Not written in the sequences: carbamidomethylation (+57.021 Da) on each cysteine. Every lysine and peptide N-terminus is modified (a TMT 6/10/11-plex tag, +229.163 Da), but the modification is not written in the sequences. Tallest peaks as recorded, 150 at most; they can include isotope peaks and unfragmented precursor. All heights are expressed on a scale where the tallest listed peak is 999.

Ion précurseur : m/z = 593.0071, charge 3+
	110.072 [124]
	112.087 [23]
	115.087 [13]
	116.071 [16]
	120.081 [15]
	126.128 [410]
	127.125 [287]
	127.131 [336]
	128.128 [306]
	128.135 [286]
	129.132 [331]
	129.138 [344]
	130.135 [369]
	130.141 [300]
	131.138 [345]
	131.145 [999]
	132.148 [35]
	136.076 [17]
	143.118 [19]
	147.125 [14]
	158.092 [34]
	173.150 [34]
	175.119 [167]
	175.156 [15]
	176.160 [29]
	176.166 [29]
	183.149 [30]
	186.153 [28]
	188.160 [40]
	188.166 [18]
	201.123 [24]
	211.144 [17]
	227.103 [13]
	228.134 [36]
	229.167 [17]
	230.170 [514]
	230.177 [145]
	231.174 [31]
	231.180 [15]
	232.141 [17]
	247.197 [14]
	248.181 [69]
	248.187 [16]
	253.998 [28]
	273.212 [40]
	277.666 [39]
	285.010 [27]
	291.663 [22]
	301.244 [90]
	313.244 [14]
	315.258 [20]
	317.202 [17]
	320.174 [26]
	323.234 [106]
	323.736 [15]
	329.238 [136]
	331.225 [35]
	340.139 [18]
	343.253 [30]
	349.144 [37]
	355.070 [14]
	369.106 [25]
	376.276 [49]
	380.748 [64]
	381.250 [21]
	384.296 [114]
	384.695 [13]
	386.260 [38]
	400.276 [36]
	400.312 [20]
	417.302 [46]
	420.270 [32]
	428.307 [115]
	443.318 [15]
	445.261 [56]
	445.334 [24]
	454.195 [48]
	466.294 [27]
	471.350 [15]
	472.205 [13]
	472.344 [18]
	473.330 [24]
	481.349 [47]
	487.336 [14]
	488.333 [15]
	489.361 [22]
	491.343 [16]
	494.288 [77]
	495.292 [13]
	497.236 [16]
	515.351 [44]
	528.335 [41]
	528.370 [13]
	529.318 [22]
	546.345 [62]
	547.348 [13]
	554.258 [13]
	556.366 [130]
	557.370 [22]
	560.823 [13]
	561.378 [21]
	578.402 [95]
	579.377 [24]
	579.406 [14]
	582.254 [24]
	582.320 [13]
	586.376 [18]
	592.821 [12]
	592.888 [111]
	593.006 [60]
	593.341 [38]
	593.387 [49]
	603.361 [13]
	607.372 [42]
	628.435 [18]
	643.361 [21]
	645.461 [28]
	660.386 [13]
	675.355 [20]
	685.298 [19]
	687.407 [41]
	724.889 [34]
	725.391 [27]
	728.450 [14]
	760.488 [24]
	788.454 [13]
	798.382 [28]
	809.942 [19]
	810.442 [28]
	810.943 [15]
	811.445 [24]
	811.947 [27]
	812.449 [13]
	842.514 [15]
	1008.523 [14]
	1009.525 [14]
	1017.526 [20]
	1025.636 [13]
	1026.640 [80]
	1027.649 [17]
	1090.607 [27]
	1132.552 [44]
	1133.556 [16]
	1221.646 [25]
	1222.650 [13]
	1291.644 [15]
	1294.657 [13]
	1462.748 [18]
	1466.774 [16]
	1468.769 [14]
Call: VVQMTNDDIKR
Match probability: 99%
Modified residues: only the fixed ones; Elemental formula: C70[13C]8H135N19[15N]2O23S; Calculated mass: 1775.9969 Da; Matched intensity: 68%; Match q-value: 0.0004; Protein match: Ephrin type-A receptor 2 (EPHA2, P29317); Protein positions: 936-946; Taxon: Homo sapiens; Residues whose order the peaks leave open: N6-D7, I9-K10
What each peak is: 131.15 is tag reporter, 230.17 is whole tag, 126.13 is tag reporter, 130.14 is tag reporter, 131.14 is tag reporter, 129.14 is tag reporter, 127.13 is tag reporter, 129.13 is tag reporter, 128.13 is tag reporter, 130.14 is tag reporter, 127.13 is tag reporter, 128.14 is tag reporter, 175.12 is y1, 329.24 is b1, 556.37 is b3, 428.31 is b2, 323.23 is y3(2+), 301.24 is a1, 380.75 is y4(2+), 593.01 is precursor(3+), 515.35 is y2-NH3, 1132.55 is b8, 687.41 is b4, 593.34 is precursor(3+) isotope, 132.15 is tag reporter isotope, 158.09 is y1-NH3, 724.89 is y10(2+), 231.17 is whole tag isotope, 645.46 is y3, 1090.61 is y7, 725.39 is y10(2+) isotope, 1221.65 is y8, 760.49 is y4, 112.09 is immonium R-NH3, 557.37 is b3 isotope, 381.25 is y4(2+) isotope, 675.36 is y9(2+), 1017.53 is b7, 400.31 is a2, 586.38 is internal-DIK, 628.44 is y3-NH3, 1133.56 is b8 isotope, 323.74 is y3(2+) isotope, 788.45 is b5, 1222.65 is y8 isotope, 528.37 is a3

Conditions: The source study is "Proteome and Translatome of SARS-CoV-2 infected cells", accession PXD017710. organism=Homo sapiens. The peptides come from proteins digested with trypsin. Acquired on Q Exactive HF with HCD.